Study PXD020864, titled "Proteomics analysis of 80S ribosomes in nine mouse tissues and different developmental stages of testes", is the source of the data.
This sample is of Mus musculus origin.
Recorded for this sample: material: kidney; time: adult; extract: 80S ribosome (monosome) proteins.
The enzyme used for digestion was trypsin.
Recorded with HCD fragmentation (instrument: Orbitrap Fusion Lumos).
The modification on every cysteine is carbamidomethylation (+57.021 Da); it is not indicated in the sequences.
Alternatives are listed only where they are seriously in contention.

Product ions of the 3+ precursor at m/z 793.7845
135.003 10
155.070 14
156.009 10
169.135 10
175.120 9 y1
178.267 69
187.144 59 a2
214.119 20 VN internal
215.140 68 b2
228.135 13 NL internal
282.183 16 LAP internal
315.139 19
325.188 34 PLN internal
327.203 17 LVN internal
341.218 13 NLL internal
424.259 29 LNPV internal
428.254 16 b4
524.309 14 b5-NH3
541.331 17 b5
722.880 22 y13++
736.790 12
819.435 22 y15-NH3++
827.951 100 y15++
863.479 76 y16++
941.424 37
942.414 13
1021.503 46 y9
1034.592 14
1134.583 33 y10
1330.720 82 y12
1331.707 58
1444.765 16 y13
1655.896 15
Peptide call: TLVNLLAPLNPVLSTAALDCKR
Match probability: 90%
Other candidates: nothing close
Elemental formula: C105H183N29O31S; Calculated mass: 2378.3356 Da; Precursor error: -1.6 ppm; Explained intensity: 72%; Observed mass: 2378.332 Da